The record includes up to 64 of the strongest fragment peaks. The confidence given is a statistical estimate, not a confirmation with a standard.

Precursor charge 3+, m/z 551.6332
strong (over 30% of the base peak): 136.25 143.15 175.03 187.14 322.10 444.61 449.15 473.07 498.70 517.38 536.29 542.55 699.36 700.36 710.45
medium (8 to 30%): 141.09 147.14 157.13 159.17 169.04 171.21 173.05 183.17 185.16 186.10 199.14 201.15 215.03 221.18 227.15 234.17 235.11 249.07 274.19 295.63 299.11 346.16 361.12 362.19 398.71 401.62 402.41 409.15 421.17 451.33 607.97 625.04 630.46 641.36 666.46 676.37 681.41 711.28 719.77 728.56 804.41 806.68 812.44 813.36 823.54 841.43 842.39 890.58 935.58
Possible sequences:
  LK[Carbamidomethyl]NDISLLYSSGASK, 0.55
  [Carbamidomethyl]-LKNDISLLYSSGASK, 0.30
Same sequence; the site is what is uncertain.
Measured neutral mass: 1651.878 Da
Peak annotations for the first candidate: 147.14 y1 | 234.17 y2 | 362.19 y4 | 449.15 y5 | 536.29 y6 | 699.36 y7 | 812.44 y8 | 641.36 b5 | 728.56 b6 | 841.43 b7 | 421.17 b7^2+ | 710.45 b13^2+ or b6-18 | 136.25 imm. Y | 700.36 y7 isotope

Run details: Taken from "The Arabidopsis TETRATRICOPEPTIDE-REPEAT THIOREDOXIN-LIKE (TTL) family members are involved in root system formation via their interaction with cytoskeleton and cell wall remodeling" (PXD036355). The specimen is from Arabidopsis thaliana. Experimental condition: material: seedlings (2-week-old); extract: anti-GFP immunoprecipitate. Digestion protease: trypsin. The data come from Orbitrap Fusion. Low-resolution MS/MS; allow 0.5 m/z on fragment masses.